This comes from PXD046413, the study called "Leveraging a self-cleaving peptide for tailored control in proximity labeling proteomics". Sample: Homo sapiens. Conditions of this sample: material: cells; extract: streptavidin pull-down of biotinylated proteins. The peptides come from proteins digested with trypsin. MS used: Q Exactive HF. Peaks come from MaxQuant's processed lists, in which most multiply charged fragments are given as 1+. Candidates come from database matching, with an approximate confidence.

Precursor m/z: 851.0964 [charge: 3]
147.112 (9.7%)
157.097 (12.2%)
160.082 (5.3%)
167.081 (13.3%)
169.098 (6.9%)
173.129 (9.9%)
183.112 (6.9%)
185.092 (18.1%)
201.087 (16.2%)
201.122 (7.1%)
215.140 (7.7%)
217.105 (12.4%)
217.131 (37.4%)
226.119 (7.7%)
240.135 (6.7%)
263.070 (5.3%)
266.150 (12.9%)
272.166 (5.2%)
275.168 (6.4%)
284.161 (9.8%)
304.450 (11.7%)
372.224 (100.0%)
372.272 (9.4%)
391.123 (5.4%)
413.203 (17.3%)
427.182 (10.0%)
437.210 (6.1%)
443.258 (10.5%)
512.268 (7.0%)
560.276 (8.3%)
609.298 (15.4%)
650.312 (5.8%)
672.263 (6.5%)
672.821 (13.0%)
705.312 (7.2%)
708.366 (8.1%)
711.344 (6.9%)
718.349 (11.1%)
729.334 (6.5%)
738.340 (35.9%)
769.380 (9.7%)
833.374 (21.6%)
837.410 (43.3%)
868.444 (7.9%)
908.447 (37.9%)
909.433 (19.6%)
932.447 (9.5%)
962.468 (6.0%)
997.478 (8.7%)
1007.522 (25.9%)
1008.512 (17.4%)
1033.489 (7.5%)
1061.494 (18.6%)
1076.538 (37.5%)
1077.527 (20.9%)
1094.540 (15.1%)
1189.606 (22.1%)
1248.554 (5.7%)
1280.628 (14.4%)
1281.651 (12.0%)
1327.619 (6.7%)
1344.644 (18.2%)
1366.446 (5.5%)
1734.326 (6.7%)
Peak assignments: 147.112 y1+, 157.097 internal-PS-CO, 167.081 internal-PS-H2O, 169.098 internal-AP, 185.092 internal-PS, 201.087 b2+, 201.122 y2-NH3+, 226.119 internal-APG, 263.070 internal-DM(+15.99), 266.150 internal-PSV-H2O, 275.168 y3+, 284.161 internal-PSV, 372.224 y4+, 413.203 internal-PSVE, 437.210 internal-AHEV, 443.258 y5+, 512.268 internal-PSVEV, 609.298 b6+, 672.821 y13++, 718.349 y7+, 738.340 b7+, 769.380 y8-CH4SO+, 833.374 y8+, 837.410 b8+, 908.447 b9+, 932.447 y9+, 1007.522 b10+, 1061.494 y10+, 1076.538 b11-H2O+, 1094.540 b11+, 1189.606 b12-H2O+, 1327.619 y13-NH3+, 1344.644 y13+
Peptide: AEVTAHEVAVSLPSVEVDM(+15.99)QAPGAK [99%]
Monoisotopic mass: 2550.2636 Da | Backbone bonds with an ion: 16 of 24 | Neutral mass: 2550.267 Da | Order not shown by the fragments: A1-E2, V3-H6, P13-V15, M19-Q20, G23-A24